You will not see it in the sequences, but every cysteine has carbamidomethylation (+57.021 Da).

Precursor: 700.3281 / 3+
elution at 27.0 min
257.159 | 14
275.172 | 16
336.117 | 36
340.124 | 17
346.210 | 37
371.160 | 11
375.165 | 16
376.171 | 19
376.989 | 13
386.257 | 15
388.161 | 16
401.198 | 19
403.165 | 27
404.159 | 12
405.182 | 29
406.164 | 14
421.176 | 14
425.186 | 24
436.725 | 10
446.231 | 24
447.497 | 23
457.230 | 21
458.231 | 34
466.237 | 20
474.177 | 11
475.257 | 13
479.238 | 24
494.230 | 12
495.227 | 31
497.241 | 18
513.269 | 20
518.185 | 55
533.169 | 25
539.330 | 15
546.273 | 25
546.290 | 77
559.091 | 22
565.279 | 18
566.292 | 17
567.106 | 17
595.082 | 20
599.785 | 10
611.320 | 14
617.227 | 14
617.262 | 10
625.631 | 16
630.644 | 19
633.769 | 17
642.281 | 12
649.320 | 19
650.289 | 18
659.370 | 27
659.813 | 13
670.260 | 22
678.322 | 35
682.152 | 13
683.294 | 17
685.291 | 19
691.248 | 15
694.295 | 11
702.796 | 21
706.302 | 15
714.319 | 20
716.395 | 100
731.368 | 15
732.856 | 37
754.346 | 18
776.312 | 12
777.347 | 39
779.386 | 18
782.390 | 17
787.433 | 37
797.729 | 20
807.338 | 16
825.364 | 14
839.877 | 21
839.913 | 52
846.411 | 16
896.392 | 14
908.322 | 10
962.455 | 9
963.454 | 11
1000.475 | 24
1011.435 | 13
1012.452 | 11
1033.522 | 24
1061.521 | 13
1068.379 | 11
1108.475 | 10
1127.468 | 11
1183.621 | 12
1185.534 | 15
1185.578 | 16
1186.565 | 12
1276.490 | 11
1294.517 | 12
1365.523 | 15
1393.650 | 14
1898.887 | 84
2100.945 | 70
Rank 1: EAGYDVAHAPDGEAGLAEAQK
Chance of being right: 0.99
Chemical formula: C89H135N25O34
Calculated mass: 2097.9603 Da
Explained intensity: 40%
Backbone bonds with an ion: 14 of 20
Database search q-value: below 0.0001
Taxon: Caulobacter vibrioides
Observed mass: 2097.962 Da
Stretches of unproven order: E1-A2, G3-Y4, H8-A9, D11-E13, Q20-K21
Explained peaks: 257.159 (y2-H2O), 275.172 (y2), 336.117 (internal GYD), 346.210 (y3), 403.165 (b4-H2O), 421.176 (b4), 458.231 (y4-NH3), 475.257 (y4), 518.185 (b5-H2O), 546.290 (y5), 617.262 (b6-H2O), 659.370 (y6), 683.294 (b14-H2O++), 706.302 (b7), 716.395 (y7), 732.856 (y15++), 777.347 (b16++), 782.390 (y16++), 787.433 (y8), 825.364 (b8-H2O), 839.913 (y17++), 896.392 (b9-H2O), 1011.435 (b10), 1108.475 (b11-H2O), 1185.578 (y12), 1294.517 (b13-H2O), 1393.650 (y14), 1898.887 (y19)

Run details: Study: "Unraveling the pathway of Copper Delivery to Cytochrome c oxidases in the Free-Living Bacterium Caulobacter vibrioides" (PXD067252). The sample was sourced from Caulobacter vibrioides NA1000. Sample conditions: strain: NA1000; material: whole cells. Peptides were produced with trypsin as the protease. The instrument in this experiment was timsTOF Pro.